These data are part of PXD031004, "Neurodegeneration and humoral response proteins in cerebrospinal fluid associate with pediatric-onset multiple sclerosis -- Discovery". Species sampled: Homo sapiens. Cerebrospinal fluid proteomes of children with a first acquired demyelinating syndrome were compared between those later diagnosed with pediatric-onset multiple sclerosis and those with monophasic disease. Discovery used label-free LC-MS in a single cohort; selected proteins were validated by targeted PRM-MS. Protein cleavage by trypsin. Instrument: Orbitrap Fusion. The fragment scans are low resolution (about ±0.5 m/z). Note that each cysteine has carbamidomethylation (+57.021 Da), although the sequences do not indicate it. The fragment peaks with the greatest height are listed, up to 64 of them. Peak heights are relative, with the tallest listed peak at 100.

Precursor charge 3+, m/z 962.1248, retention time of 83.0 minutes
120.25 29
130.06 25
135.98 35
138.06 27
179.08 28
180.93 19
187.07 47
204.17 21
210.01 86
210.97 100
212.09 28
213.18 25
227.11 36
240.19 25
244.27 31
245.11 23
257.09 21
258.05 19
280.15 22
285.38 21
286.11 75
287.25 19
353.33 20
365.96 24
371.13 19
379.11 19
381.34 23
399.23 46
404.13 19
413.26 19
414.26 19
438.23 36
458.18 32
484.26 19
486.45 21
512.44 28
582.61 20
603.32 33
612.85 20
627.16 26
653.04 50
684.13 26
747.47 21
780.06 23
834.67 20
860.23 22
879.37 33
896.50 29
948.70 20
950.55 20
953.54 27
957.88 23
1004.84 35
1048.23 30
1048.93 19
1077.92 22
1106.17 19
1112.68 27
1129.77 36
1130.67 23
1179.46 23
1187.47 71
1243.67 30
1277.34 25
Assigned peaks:
y_2++ +QK: 138.06
y_3+ +Y: 438.23
y_15++: 896.50
y_17++ +TD: 1004.84
y_18++ +S: 1048.23
y_19++ +Y: 1129.77
y_20++ +D: 1187.47
y_21++ +L: 1243.67
b_2+ +EG: 187.07
b_3+ +V: 286.11
b_4+ +L: 399.23
b_5+ +L: 512.44
y_1-NH3+: 130.06
y_7+ or a_9+: 950.55
imm(Y): 135.98
Best candidate: EGVLLDYSTDGGITWTLLHEMDYQK, 99%
Modifications: none; Calculated mass: 2883.3637 Da; Precursor error: -3.8 ppm; Matched intensity: 30%; Protein match: Reelin (RELN, P78509)